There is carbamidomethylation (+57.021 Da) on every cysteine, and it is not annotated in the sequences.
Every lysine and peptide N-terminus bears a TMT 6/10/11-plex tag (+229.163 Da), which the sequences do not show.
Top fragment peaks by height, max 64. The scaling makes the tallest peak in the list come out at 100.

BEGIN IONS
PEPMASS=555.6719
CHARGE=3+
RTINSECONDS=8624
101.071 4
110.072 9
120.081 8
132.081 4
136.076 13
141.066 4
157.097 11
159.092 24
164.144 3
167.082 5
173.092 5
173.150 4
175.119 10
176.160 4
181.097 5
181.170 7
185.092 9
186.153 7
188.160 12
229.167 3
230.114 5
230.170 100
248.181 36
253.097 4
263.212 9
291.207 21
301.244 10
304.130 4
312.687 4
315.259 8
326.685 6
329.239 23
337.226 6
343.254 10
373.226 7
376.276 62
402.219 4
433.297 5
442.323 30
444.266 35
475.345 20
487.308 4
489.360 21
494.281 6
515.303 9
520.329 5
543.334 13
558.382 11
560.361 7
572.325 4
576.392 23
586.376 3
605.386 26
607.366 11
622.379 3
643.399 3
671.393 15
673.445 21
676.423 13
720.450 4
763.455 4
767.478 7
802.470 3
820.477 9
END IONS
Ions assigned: 230.170 cleaved tag | 376.276 y1 | 442.323 b2 | 605.386 b3 | 576.392 y3 | 329.239 b1 | 489.360 y2 | 673.445 y4 | 136.076 imm(Y) | 676.423 b4 | 558.382 y3-18 | 301.244 a1 | 820.477 b6 | 337.226 y4^2 | 230.114 internal-GAT | 763.455 b5 | 802.470 b6-18
Proposed peptides:
* VLYASGATPSLK - confident, 99%
Elemental formula: C71[13C]8H131N15[15N]2O21 | Measured neutral mass: 1663.994 Da | Order taken from the database: A7-T8

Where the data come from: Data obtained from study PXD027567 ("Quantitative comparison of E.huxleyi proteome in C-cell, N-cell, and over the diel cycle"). Origin (species): Emiliania huxleyi. Proteins were cut into peptides with trypsin. Instrument: Q Exactive HF; fragmentation: HCD.